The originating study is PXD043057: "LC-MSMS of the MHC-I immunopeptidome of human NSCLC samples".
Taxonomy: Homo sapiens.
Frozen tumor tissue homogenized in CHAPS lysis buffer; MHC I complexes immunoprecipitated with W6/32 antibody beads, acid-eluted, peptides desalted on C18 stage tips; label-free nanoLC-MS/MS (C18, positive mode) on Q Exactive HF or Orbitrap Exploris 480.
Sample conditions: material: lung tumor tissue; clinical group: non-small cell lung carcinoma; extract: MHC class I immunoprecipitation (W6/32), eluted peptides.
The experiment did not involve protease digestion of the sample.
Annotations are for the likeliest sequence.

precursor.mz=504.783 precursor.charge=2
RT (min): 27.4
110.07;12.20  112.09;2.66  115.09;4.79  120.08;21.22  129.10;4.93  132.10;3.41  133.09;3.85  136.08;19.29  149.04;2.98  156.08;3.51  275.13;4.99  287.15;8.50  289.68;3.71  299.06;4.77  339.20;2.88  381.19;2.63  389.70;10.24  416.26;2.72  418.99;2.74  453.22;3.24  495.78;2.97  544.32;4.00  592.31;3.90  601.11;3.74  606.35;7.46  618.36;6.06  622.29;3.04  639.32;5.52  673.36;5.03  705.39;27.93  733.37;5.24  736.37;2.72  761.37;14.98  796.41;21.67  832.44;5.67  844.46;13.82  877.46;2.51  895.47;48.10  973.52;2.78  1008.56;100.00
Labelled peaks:
1008.56 prec
705.39 y(7)
120.08 F immonium
761.37 b(7)-17
844.46 y(8)-17
389.70 b(7)^2
287.15 b(2)-17
618.36 y(6)
132.10 y(1)
622.29 b(6)
495.78 prec-18^2
112.09 R-17 immonium
381.19 b(7)-17^2
877.46 b(8)
Rank 1: FRSGSSRVL, probability 0.99
Mods: none
Matched intensity: 53%